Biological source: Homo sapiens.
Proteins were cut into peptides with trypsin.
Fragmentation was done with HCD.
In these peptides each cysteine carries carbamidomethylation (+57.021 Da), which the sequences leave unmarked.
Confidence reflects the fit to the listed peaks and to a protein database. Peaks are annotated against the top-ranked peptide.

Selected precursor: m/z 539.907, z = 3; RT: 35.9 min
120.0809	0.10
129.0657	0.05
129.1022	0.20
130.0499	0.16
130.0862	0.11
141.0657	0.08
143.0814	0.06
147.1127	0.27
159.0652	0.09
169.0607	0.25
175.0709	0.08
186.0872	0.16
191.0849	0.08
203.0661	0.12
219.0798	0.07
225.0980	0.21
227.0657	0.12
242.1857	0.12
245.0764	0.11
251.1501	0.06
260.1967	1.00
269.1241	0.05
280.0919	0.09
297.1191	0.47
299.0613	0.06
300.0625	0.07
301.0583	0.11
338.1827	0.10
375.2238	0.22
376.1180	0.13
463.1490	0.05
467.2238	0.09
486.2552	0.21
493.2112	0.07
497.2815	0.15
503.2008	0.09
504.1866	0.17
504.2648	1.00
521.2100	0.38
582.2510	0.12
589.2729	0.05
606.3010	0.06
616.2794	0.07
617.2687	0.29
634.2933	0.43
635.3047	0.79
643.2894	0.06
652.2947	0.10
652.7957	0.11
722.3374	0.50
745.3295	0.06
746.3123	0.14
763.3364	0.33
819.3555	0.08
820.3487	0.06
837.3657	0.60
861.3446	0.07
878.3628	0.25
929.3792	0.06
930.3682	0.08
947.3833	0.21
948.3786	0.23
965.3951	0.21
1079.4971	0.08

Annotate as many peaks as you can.
y1 (147.1127); y2 (260.1967); y3 (375.2238); y4 (504.2648); y5 (635.3047); y6 (722.3374); y7 (837.3657); y9 (1079.4971); y1-H2O (129.1022); y1-NH3 (130.0862); y2-H2O (242.1857); y4-H2O (486.2552); y7-H2O (819.3555); y11-H2O^2 (643.2894); b2-H2O (169.0607); b3-H2O (297.1191); b5-H2O (521.2100); b6-H2O (634.2933); b7-H2O (763.3364); b8-H2O (878.3628); b9-H2O (965.3951); internal DS-CO (175.0709); internal GQ (186.0872); internal SM-CO (191.0849); internal DS (203.0661); internal SM (219.0798); internal SH (225.0980); internal ED-H2O (227.0657); internal ED (245.0764); internal HL (251.1501); internal SHL (338.1827); internal MED (376.1180); internal EDSM (463.1490); internal SHLE (467.2238)

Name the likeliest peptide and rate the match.
EGQSHLEDSMEDLK (confidence 99%)

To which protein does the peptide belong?
Transmembrane and coiled-coil domains protein 2 (TMCC2, O75069), residues 528 to 541.

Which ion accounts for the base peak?
m/z 260.1967 is assigned as y2, that is, the last 2 residues (LK), charge 1+.

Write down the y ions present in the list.
y1, y2, y3, y4, y5, y6, y7 and y9.

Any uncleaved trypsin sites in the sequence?
No.